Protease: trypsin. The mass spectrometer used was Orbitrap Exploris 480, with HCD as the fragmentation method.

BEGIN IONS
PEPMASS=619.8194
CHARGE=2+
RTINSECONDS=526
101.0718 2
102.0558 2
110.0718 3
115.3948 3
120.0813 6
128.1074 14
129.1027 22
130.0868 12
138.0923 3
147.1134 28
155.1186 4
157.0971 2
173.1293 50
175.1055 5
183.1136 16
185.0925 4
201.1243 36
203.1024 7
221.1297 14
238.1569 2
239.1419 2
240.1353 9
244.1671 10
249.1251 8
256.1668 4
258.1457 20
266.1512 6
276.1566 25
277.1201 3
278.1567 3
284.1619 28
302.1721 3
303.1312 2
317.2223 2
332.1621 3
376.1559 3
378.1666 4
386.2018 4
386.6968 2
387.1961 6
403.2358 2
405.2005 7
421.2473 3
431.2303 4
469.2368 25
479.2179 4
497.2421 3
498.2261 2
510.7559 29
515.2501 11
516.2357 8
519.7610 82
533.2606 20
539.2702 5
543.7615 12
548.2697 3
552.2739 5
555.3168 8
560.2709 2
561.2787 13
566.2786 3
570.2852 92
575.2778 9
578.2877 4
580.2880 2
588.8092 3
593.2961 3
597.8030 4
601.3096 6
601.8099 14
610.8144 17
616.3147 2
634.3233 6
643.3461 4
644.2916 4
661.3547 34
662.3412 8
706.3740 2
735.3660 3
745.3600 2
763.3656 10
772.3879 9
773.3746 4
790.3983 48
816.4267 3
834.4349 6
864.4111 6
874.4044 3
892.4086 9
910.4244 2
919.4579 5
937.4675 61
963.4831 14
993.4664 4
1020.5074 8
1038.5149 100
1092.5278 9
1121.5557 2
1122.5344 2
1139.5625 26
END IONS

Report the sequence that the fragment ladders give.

A precursor at m/z 619.8194 with charge 2+ means a neutral mass of 1237.624 Da.

The y ions, taken from the C-terminus, build up from water plus a proton (19.018):
y1 147.1134: +128.0956 = K
y2 276.1566: +129.0432 = E
y3 405.2005: +129.0439 = E
y4 533.2606: +128.0601 = Q
y5 661.3547: +128.0941 = K
y6 790.3983: +129.0436 = E
y7 937.4675: +147.0692 = F
y8 1038.5149: +101.0474 = T
y9 1139.5625: +101.0476 = T
Remainder from the last y ion to MH+: 99.07 = V

b series, N-terminal end first, starting from the mass of a proton (1.007):
b2 201.1243: +200.1170 = a gap consistent with L/I + S, or T + V
b3 302.1721: +101.0478 = T
b5 578.2877: +276.1156 = a gap consistent with E + F
b6 706.3740: +128.0863 = K
b7 834.4349: +128.0609 = Q
b8 963.4831: +129.0482 = E
b9 1092.5278: +129.0447 = E
How far from the last b ion to MH+ minus water? 128.09 = K

Result: VTTFEKQEEK, 1237.619 Da (calculated).

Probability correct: 99%
Peaks accounted for: 101.0718 (Q immonium); 102.0558 (E immonium); 120.0813 (F immonium); 129.1027 (y_1-18); 130.0868 (y_1-17); 147.1134 (y_1); 173.1293 (a_2); 183.1136 (b_2-18); 185.0925 (internal TT-18); 201.1243 (b_2); 203.1024 (internal TT); 221.1297 (internal TF-28); 249.1251 (internal TF); 258.1457 (y_2-18); 276.1566 (y_2); 277.1201 (internal FE); 284.1619 (b_3-18); 302.1721 (b_3); 378.1666 (internal TFE); 386.6968 (y_6-18^2+); 405.2005 (y_3); 431.2303 (b_4-18); 469.2368 (y_7^2+); 479.2179 (internal TTFE); 510.7559 (y_8-18^2+); 515.2501 (y_4-18); 516.2357 (y_4-17); 519.7610 (y_8^2+); 533.2606 (y_4); 560.2709 (b_5-18); 561.2787 (y_9-18^2+); 570.2852 (y_9^2+); 578.2877 (b_5); 610.8144 (precursor-18^2+); 643.3461 (y_5-18); 661.3547 (y_5); 706.3740 (b_6); 772.3879 (y_6-18); 773.3746 (y_6-17); 790.3983 (y_6); 816.4267 (b_7-18); 834.4349 (b_7); 919.4579 (y_7-18); 937.4675 (y_7); 963.4831 (b_8); 1020.5074 (y_8-18); 1038.5149 (y_8); 1092.5278 (b_9); 1121.5557 (y_9-18); 1122.5344 (y_9-17); 1139.5625 (y_9)